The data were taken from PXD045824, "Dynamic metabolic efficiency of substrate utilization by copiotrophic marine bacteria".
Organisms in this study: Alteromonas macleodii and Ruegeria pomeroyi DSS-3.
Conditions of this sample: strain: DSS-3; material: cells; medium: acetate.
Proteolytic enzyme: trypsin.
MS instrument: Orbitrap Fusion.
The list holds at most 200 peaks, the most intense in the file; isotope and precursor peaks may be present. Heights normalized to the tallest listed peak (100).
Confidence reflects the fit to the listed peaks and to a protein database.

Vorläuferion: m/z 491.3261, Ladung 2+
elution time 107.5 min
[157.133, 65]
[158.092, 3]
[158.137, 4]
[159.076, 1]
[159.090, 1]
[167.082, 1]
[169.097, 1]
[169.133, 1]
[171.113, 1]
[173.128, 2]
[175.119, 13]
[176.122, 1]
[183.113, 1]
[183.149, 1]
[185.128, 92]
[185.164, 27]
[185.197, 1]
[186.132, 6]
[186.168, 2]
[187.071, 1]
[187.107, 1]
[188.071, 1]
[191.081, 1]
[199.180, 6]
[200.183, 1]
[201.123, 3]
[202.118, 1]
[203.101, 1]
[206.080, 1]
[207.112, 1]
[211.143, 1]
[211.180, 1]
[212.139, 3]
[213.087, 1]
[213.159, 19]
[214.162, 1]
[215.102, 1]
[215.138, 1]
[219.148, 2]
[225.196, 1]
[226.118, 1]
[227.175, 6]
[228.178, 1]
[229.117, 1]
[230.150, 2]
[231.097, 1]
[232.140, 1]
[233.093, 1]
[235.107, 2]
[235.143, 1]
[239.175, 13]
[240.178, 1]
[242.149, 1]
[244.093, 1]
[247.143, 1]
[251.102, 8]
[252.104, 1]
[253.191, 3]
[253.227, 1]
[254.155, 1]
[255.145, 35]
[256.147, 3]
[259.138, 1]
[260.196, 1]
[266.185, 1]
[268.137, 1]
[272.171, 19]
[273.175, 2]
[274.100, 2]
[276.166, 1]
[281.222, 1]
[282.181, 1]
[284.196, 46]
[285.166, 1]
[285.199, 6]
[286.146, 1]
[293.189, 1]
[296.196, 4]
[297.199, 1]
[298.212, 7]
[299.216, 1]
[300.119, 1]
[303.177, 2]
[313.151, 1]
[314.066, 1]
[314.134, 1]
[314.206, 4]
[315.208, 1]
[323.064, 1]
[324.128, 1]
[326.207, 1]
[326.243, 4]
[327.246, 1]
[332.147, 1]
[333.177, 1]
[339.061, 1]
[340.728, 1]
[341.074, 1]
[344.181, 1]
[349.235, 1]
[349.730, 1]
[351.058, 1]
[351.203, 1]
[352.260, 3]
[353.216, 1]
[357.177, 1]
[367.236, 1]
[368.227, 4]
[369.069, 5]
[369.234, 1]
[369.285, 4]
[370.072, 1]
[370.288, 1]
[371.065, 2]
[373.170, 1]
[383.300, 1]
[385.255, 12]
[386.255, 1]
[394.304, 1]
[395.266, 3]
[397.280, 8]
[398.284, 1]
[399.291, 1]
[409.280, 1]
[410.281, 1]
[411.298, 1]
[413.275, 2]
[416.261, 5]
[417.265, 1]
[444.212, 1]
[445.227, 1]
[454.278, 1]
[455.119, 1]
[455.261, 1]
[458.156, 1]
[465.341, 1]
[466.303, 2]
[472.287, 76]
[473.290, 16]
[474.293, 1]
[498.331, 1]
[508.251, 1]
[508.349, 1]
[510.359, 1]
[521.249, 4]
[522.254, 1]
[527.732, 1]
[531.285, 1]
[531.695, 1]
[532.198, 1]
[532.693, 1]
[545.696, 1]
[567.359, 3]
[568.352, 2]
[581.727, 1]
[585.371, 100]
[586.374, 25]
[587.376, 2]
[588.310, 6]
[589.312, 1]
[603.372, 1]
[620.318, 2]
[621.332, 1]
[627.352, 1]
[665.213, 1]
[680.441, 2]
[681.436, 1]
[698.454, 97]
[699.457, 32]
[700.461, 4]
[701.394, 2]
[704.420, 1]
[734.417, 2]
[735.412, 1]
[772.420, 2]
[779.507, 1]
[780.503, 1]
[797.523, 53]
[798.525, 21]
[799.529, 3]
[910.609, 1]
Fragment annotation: {"175.119": "y1 +R", "272.171": "y2 +P", "385.255": "y3 +L", "472.287": "y4 +S", "585.371": "y5 +L", "293.189": "y5^2", "698.454": "y6 +L", "349.730": "y6^2", "797.523": "y7 +V", "910.609": "y8 +L", "185.128": "b2 +AL", "284.196": "b3 +V", "397.280": "b4 +L", "510.359": "b5 +L", "158.092": "y1-NH3", "255.145": "y2-NH3", "368.227": "y3-NH3", "454.278": "y4-H2O", "455.261": "y4-NH3", "567.359": "y5-H2O", "680.441": "y6-H2O", "340.728": "y6-H2O^2", "779.507": "y7-H2O", "266.185": "b3-H2O", "157.133": "a2", "369.285": "a4", "173.128": "internal LS-CO", "183.113": "internal LS-H2O", "183.149": "internal LP-CO", "185.164": "internal LV-CO", "199.180": "internal LL-CO", "201.123": "internal LS", "211.143": "internal LP", "213.159": "internal LV", "227.175": "internal LL", "296.196": "internal LLS-H2O", "314.206": "internal LLS", "326.243": "internal LVL", "413.275": "internal VLLS", "158.137": "a2 iso1", "176.122": "y1 iso1", "186.132": "b2 iso1", "186.168": "internal LV-CO iso1", "200.183": "internal LL-CO iso1", "214.162": "internal LV iso1", "228.178": "internal LL iso1", "256.147": "y2-NH3 iso1", "273.175": "y2 iso1", "285.199": "b3 iso1", "297.199": "internal LLS-H2O iso1", "315.208": "internal LLS iso1", "327.246": "internal LVL iso1", "369.234": "y3-NH3 iso1", "370.288": "a4 iso1", "386.255": "y3 iso1", "398.284": "b4 iso1", "473.290": "y4 iso1", "474.293": "y4 iso2", "586.374": "y5 iso1", "587.376": "y5 iso2", "699.457": "y6 iso1", "700.461": "y6 iso2", "780.503": "y7-H2O iso1", "798.525": "y7 iso1", "799.529": "y7 iso2"}
Ranking:
1. ALVLLSLPR (prob. 0.99)
Modified residues: none
Theoretical neutral mass: 980.6383 Da
Precursor mass error: -0.6 ppm
Share of listed intensity explained: 86%
Bonds covered: 8 of 8
From protein: DNA topoisomerase 1 (topA, Q5LNX4)
Residues: 722-730
Taxon: Ruegeria pomeroyi
Observed mass: 980.638 Da